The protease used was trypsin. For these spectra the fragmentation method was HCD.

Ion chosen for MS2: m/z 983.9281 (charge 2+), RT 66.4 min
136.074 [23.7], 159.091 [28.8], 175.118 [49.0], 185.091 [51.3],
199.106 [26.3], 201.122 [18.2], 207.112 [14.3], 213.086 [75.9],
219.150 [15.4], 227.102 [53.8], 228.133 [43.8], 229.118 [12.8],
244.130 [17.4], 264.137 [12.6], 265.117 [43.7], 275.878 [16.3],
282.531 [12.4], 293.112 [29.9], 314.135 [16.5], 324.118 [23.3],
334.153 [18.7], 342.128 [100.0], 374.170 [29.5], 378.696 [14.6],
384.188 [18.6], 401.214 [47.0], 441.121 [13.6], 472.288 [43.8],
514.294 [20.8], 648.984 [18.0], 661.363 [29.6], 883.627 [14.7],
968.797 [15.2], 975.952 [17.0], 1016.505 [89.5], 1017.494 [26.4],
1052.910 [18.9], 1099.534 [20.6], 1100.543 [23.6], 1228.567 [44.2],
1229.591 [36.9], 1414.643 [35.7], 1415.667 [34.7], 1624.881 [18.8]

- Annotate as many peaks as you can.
  159.091 -> immonium W; 175.118 -> y1; 185.091 -> a2; 199.106 -> internal-PE-CO; 213.086 -> b2; 227.102 -> internal-PE; 314.135 -> a3; 324.118 -> b3-H2O; 334.153 -> internal-FW; 342.128 -> b3; 374.170 -> internal-PEF; 384.188 -> y3-NH3; 401.214 -> y3; 514.294 -> y4; 661.363 -> y5; 1016.505 -> y8; 1099.534 -> y9-CH4SO; 1100.543 -> y9-CH4SO+i

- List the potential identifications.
  DPEFWEM(+15.99)PEEFLPER, almost certain

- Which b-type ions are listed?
  b2 and b3.

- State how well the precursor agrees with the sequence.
  The calculated m/z comes out at 983.9300, for an error of -1.9 ppm.

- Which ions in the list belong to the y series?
  y1, y3, y4, y5 and y8.

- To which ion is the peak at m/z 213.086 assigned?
  The ion b2 gives the peak at m/z 213.086; it corresponds to the first 2 residues (DP), charge 1+.